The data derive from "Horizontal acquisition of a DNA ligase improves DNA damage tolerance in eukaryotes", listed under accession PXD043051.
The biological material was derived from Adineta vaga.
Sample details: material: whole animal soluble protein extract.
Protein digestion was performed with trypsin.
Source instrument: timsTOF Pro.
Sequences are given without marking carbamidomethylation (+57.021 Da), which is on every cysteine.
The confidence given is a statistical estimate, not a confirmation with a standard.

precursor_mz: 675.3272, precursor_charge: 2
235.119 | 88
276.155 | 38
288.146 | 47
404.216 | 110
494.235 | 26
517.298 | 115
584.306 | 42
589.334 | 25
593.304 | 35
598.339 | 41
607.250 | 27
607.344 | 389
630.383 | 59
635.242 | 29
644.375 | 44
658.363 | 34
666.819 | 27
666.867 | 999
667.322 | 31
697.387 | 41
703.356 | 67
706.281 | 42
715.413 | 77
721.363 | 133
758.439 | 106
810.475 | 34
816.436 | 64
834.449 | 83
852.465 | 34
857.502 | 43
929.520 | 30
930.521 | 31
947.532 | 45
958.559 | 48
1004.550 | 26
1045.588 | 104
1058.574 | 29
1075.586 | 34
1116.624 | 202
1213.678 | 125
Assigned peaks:
a5	607.250
b5	635.242
y5	644.375
precursor-NH3++	666.819
precursor-NH3++ isotope	667.322
b6	706.281
y6	715.413
y7	852.465
Peptide matches: {"(pyro)-QEQEHALQVER": "probable, 90%"}
Modified residues: cyclisation to pyroglutamate on the N-terminus | Molecular formula: C56H88N18O21 | Calculated mass: 1348.6371 Da | Precursor mass error: +2.0 ppm | Share of listed intensity explained: 9% | Bonds covered: 3 of 10 | Residues whose order the peaks leave open: Q1-E4, L7-R11